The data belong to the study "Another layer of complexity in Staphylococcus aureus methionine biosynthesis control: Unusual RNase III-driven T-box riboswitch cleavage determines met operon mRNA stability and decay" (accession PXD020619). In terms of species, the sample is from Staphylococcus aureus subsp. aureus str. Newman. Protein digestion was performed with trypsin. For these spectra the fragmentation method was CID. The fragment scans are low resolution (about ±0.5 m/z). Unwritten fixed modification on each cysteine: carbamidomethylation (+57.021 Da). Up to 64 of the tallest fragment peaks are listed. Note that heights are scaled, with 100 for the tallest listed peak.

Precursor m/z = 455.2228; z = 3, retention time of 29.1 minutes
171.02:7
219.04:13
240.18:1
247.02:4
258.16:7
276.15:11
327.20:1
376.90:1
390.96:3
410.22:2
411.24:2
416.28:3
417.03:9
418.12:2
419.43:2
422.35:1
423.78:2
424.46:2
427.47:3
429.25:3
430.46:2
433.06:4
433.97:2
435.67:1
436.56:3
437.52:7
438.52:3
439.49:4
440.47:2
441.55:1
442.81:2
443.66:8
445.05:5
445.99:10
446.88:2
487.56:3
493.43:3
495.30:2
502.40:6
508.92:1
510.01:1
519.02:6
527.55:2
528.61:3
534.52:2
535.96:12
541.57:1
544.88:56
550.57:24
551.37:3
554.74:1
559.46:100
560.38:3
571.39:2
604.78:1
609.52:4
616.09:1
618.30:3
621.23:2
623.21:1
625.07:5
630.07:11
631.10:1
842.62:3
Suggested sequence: DMNDQLKKDEK (0.99)
Mods: none
Formula: C55H94N16O22S
Precursor mass error: +1.2 ppm
Matched intensity: 62%
Cleavages seen: 4 of 10
From protein: Ribosome-recycling factor (frr, A6QGF9)
Measured neutral mass: 1362.647 Da
Annotated peaks:
276.15 → y2 +EK
559.46 → y9(2+)
625.07 → y10(2+) +M
417.03 → y10(3+)
247.02 → b2 +DM
544.88 → b9(2+)
609.52 → b10(2+) +E
258.16 → y2-H2O
535.96 → b9-H2O(2+)
219.04 → a2
550.57 → y9-H2O(2+) or y9-NH3(2+)